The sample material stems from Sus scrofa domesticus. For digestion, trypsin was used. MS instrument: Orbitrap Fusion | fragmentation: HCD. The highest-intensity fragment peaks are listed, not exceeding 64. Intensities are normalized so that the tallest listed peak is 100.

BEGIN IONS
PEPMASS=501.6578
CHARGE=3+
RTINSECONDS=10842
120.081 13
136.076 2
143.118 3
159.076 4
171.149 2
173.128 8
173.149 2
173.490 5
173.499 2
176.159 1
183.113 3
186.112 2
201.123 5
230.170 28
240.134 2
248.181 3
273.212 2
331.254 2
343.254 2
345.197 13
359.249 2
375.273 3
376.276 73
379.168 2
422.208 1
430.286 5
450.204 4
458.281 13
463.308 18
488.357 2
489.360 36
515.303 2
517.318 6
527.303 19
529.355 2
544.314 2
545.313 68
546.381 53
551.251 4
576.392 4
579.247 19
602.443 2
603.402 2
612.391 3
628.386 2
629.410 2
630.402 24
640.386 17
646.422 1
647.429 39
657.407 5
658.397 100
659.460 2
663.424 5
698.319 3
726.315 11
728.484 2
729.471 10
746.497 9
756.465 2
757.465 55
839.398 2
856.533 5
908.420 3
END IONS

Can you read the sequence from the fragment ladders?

The precursor is at m/z 501.6578, its charge is 3+, and its neutral mass is 1501.952 Da.

y ladder, read from the C-terminal end, beginning with water plus a proton (19.018):
y1 376.276: +357.258 = K(+229.16)
y2 489.360: +113.084 = L/I
y3 546.381: +57.021 = G
y4 647.429: +101.048 = T
y5 746.497: +99.068 = V
Step from the final y ion to the whole peptide (MH+): 756.46 = a stretch of undetermined residues

The b ladder begins at 1.007 (a proton) and is read from the N-terminus:
b1 345.197: +344.190 = D with the terminal +229.16
b2 458.281: +113.084 = L/I
b3 545.313: +87.032 = S
b4 658.397: +113.084 = L/I
b5 757.465: +99.068 = V
b6 856.533: +99.068 = V

Match = (+229.16)-DLSLVVTGLK(+229.16), mass (calc.) = 1501.949 Da. Telling L from I takes more than these masses.

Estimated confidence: confident
Fragment assignments:
- 159.076: internal TG
- 173.128: internal LS-CO
- 183.113: internal LS-H2O
- 201.123: internal LS
- 230.170: intact tag
- 345.197: b1
- 359.249: y1-NH3
- 376.276: y1
- 430.286: a2
- 458.281: b2
- 489.360: y2
- 517.318: a3
- 527.303: b3-H2O
- 529.355: y3-NH3
- 545.313: b3
- 546.381: y3
- 630.402: y4-NH3
- 640.386: b4-H2O
- 647.429: y4
- 658.397: b4
- 728.484: y5-H2O
- 729.471: y5-NH3
- 746.497: y5
- 757.465: b5
- 856.533: b6